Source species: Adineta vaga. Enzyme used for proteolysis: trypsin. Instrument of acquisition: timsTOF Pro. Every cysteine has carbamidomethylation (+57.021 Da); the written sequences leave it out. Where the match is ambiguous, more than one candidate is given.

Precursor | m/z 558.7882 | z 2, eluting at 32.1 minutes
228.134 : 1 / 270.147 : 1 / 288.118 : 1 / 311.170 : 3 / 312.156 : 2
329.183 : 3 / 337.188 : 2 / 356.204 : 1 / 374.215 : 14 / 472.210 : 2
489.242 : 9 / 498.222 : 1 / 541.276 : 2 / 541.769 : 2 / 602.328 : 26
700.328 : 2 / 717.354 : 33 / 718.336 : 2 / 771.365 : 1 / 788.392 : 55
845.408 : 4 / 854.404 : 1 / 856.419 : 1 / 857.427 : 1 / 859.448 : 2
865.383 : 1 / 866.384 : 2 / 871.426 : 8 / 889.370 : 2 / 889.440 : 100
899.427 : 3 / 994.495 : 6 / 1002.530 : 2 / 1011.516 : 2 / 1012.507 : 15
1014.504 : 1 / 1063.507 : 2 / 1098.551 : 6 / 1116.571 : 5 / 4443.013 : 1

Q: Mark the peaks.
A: {"y3": 374.22, "y4": 489.24, "y5": 602.33, "y6": 717.35, "y7": 788.39, "y8": 889.44, "y9": 1002.53, "b2": 228.13, "b3": 329.18, "b8": 871.43, "y3-H2O": 356.20, "y6-NH3": 700.33, "y7-NH3": 771.37, "b3-H2O": 311.17, "b3-NH3": 312.16, "b5-NH3": 498.22, "p": 1116.57, "internal-TAD": 288.12}

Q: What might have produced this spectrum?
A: NLTADLDQAR (prob. 0.99)

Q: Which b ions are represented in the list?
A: b2, b3 and b8.

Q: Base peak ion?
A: m/z 889.440 is y8: the last 8 residues (TADLDQAR), charge 1+.

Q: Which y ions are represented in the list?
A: y3, y4, y5, y6, y7, y8 and y9.

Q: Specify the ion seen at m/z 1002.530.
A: The ion observed at m/z 1002.530 is y9. It represents the last 9 residues (LTADLDQAR), charge 1+.